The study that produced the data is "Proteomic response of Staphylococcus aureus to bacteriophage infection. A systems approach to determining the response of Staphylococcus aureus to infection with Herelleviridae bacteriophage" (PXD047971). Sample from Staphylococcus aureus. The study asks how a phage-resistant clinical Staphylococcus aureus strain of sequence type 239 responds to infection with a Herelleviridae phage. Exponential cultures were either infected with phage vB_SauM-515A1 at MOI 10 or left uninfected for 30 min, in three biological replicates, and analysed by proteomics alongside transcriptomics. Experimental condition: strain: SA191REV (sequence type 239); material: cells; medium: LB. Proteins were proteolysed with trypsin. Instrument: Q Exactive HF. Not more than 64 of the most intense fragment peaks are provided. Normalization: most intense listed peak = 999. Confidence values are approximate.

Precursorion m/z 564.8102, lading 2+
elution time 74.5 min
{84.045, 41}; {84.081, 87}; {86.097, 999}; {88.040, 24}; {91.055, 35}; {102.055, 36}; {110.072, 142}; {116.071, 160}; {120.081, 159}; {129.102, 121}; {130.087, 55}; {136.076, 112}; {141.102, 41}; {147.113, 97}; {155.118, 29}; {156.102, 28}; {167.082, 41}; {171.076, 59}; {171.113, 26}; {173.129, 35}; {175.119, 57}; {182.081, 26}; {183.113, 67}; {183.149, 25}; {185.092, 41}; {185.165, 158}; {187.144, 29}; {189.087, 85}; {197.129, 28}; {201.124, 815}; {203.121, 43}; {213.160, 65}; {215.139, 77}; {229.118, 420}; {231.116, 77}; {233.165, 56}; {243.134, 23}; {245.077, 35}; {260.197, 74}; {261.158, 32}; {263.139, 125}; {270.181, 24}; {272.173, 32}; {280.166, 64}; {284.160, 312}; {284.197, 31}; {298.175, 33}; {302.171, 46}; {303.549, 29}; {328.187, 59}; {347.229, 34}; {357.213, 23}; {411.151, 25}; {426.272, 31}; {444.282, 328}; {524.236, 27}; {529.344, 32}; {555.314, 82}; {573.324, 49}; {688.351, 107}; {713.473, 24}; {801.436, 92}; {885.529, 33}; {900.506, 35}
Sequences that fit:
#1 DLVIDEPSLK (confidence 99%)
Calculated monoisotopic mass: 1127.6074 Da
Precursor mass error: -1.4 ppm
Explained intensity: 64%
Backbone bonds with an ion: 8 of 9
Order not fixed by the main ion series: D1-L2
Fragment annotation:
ion	m/z
y1	147.11
y2	260.20
y3	347.23
y4	444.28
y5	573.32
y6	688.35
y7	801.44
y8	900.51
b2	229.12
b3	328.19
y1-18	129.10
y1-17	130.09
y4-18	426.27
y5-18	555.31
a1	88.04
a2	201.12
PS-18 internal	167.08
PS internal	185.09
LV-28 internal	185.17
LV internal	213.16
DE internal	245.08
PSL-18 internal	280.17
PSL internal	298.18
imm. E-18	84.05
imm. K-17	84.08
imm. L/I	86.10
imm. E	102.06